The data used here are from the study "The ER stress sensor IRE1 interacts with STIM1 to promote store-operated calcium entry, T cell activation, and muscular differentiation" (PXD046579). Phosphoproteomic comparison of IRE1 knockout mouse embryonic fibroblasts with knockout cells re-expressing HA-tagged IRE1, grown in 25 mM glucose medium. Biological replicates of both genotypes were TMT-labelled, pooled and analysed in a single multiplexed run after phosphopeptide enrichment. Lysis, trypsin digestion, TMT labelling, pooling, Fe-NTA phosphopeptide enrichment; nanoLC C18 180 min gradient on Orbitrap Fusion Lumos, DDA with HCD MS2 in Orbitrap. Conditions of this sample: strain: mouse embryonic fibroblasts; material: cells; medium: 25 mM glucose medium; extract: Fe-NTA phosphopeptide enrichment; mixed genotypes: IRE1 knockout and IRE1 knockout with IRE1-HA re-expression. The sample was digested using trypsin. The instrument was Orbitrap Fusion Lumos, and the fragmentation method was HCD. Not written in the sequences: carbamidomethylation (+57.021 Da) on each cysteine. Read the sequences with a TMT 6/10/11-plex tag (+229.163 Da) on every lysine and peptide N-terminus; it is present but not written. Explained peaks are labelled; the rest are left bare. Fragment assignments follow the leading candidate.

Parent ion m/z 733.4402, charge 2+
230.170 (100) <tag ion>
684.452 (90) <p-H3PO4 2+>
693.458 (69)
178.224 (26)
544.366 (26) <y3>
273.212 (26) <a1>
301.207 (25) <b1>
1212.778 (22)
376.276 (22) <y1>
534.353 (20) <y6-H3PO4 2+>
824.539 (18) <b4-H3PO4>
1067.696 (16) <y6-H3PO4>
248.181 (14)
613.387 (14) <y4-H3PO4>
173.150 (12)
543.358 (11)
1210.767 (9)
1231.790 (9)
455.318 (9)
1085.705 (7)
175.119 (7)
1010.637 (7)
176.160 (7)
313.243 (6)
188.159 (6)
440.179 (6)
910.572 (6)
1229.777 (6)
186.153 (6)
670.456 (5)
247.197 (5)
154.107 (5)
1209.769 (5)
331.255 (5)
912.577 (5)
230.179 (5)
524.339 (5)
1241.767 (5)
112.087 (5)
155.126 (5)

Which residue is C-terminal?
It is lysine (K).

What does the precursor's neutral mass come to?
That works out to 1464.866 Da: (m/z − 1.00728) × 2.

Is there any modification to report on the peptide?
Yes; phosphorylation on S4.

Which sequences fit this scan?
APKS[+79.9663]PAK
Certainty: confident, 98%

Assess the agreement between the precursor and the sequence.
With a calculated m/z of 733.4410, the error comes to -1.1 ppm.

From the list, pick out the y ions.
y1 and y3.